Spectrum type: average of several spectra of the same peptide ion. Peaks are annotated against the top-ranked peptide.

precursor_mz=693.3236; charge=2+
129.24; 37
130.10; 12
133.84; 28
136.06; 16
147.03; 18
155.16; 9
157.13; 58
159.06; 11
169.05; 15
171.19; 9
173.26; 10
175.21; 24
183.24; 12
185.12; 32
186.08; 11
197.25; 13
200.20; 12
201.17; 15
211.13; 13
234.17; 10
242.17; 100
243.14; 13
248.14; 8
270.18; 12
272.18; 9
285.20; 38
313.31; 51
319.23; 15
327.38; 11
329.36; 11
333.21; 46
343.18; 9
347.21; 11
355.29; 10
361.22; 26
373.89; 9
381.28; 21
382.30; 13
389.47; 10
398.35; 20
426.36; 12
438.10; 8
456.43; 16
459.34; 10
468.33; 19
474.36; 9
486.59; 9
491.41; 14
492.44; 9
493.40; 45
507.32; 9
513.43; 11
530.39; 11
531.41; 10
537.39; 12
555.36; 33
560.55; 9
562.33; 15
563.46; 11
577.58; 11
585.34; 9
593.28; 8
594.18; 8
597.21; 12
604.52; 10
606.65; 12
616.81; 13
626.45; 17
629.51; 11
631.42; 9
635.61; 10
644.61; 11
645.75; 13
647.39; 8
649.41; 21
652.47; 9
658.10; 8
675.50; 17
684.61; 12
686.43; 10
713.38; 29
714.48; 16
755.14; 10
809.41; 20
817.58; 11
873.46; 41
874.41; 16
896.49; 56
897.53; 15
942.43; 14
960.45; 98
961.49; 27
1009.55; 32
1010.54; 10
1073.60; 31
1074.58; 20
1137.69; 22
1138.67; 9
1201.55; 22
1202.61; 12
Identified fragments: 129.24 is y1-H2O+, 157.13 is a2+, 185.12 is b2+, 234.17 is y2+, 242.17 is b3+, 313.31 is b4+, 381.28 is y3+, 398.35 is a5+, 426.36 is b5+, 468.33 is y4+, 513.43 is b6+, 537.39 is y10++ or y5-H2O+, 555.36 is y5+, 626.45 is y6+, 658.10 is y13++, 684.61 is precursor-H2O++, 713.38 is y7+, 714.48 is y7+ isotope, 873.46 is y8+, 874.41 is y8+ isotope, 942.43 is y9-H2O+, 960.45 is y9+, 961.49 is y9+ isotope, 1073.60 is y10+, 1074.58 is y10+ isotope, 1201.55 is y12+, 1202.61 is y12+ isotope
Best match: ALGALSC(+57.02)SASSM(+15.99)SK - near certain, 99%
Modified residues: carbamidomethylation on C7 and oxidation on M12 | Molecular formula: C54H96N16O22S2 | Explained intensity: 43% | Bonds covered: 12 of 13

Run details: The sample was obtained from Zea mays. Peptide fragmentation: HCD. The fragment scans are low resolution (about ±0.5 m/z).